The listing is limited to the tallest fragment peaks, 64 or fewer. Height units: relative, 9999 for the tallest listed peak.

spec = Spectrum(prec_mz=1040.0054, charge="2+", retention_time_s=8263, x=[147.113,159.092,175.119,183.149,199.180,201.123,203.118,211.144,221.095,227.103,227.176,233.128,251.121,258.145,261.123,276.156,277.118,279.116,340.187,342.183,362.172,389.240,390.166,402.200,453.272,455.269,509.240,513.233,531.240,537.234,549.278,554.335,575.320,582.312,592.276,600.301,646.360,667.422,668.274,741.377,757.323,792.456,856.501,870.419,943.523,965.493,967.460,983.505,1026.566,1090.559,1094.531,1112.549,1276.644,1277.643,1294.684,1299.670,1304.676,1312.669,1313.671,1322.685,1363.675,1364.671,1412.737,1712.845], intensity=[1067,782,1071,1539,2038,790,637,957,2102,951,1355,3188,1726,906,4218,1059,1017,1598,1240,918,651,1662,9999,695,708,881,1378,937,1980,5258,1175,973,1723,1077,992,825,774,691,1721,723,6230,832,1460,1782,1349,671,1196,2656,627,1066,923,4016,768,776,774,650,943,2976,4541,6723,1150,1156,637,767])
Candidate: ILGSDTESWM[+15.9949]SPLAWLEK (0.99)
Modifications: oxidation on M10; Molecular formula: C94H143N21O30S; Monoisotopic mass: 2078.0030 Da; Precursor error: -3.3 ppm; Bond coverage: 11 of 17; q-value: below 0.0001; Taxon: Homo sapiens; Observed mass: 2077.996 Da
Fragment annotation: 147.113 [y_1], 159.092 [immonium W], 199.180 [a_2], 227.176 [b_2], 258.145 [y_2-H2O], 276.156 [y_2], 389.240 [y_3], 575.320 [y_4], 646.360 [y_5], 856.501 [y_7], 943.523 [y_8], 1026.566 [y_9-CH4SO], 1090.559 [y_9], 1276.644 [y_10], 1277.643 [y_10 13C], 1299.670 [y_11-CH4SO], 1363.675 [y_11], 1364.671 [y_11 13C]

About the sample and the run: The study's record names Homo sapiens and Mus musculus. For digestion, trypsin was used. The mass spectrometer was Q Exactive.